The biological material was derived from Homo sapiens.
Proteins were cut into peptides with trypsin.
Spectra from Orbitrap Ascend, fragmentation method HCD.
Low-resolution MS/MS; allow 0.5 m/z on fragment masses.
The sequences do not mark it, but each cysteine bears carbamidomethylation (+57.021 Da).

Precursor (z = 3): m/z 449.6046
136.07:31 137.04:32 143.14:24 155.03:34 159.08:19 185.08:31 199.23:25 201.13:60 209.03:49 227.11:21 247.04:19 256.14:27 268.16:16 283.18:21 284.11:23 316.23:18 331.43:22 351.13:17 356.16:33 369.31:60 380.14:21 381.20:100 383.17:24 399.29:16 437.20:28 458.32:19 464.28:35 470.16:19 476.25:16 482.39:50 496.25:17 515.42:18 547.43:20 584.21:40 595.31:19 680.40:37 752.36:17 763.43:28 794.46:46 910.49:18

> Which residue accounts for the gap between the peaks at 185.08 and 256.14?
Peak-to-peak difference 71.06; matches alanine (A), residue mass 71.04.

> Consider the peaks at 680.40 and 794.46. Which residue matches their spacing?
Here the gap is 114.06, a match for asparagine (N) with its residue mass of 114.04.

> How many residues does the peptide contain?
Residue count: 12.

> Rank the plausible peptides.
R[+10.0083]IALTDNALIAR[+10.0083]
Assignment confidence: 0.99

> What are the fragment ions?
185.08	y1
256.14	y2
283.18	b5²⁺
369.31	y3
464.28	b4
482.39	y4
547.43	b5-H2O
680.40	b6
794.46	b7

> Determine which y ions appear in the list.
y1, y2, y3 and y4.

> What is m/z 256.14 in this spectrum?
The ion y2 gives the peak at m/z 256.14; it corresponds to the last 2 residues (AR), charge 1+.